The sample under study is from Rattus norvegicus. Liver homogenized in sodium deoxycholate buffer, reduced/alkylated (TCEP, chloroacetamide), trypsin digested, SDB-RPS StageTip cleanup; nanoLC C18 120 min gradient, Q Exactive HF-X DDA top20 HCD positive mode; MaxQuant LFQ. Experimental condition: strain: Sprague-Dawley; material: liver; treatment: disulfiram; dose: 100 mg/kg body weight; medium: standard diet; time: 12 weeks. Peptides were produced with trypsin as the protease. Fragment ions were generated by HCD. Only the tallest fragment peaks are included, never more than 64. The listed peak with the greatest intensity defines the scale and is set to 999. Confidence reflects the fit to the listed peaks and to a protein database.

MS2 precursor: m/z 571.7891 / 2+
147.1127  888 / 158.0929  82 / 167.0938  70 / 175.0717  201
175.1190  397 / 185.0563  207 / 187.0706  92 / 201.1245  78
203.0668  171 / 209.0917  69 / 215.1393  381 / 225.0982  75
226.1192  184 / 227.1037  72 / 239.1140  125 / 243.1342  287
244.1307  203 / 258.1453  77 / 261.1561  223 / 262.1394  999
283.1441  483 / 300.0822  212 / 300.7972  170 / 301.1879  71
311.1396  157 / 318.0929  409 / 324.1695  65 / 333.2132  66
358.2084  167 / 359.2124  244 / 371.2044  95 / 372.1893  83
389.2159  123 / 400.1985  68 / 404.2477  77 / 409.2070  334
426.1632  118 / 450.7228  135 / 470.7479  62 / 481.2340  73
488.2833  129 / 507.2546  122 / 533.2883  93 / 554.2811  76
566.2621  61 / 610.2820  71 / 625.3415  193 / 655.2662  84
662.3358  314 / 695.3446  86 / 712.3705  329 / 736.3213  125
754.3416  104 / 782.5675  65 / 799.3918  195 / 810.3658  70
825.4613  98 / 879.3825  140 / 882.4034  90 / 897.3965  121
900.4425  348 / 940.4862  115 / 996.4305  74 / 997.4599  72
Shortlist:
#1 LETHEEASVK [0.99]
Formula: C48H79N13O19 | Theoretical neutral mass: 1141.5615 Da | Error: +1.9 ppm | Matched intensity: 30% | Cleavages seen: 8 of 9 | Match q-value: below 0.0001 | Protein's organism: Rattus norvegicus | Neutral mass: 1141.564 Da
Matched peaks:
147.1127 → y1
215.1393 → a2
900.4425 → y8
662.3358 → y6
243.1342 → b2
799.3918 → y7
879.3825 → b8-H2O
450.7228 → y8++
897.3965 → b8
533.2883 → y5
258.1453 → y5-H2O++
404.2477 → y4
481.2340 → b4
610.2820 → b5
810.3658 → b7
400.1985 → y7++
333.2132 → y3